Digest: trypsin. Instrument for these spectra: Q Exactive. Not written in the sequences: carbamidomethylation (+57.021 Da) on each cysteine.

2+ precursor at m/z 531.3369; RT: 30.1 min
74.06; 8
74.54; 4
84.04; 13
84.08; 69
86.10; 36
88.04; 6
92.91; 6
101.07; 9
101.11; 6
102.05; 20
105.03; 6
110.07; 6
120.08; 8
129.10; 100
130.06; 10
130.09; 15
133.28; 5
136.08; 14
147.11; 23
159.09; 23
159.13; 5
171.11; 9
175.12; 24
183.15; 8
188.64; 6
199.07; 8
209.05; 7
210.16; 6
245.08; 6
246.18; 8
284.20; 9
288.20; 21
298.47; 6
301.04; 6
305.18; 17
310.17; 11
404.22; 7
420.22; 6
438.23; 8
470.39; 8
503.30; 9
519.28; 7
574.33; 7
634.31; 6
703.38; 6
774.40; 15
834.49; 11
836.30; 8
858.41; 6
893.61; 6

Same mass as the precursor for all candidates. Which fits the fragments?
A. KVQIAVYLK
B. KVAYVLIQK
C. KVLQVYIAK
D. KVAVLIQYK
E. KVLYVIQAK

Best fit: D

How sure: 0.99
Peak labels: {"129.10": "y1-H2O", "84.08": "K-NH3 immonium", "86.10": "L/I immonium", "147.11": "y1", "130.09": "y1-NH3", "136.08": "Y immonium", "84.04": "Q-NH3 immonium", "834.49": "y7", "310.17": "y2", "101.07": "Q immonium", "438.23": "y3", "101.11": "a1", "420.22": "y3-H2O", "210.16": "b2-H2O"}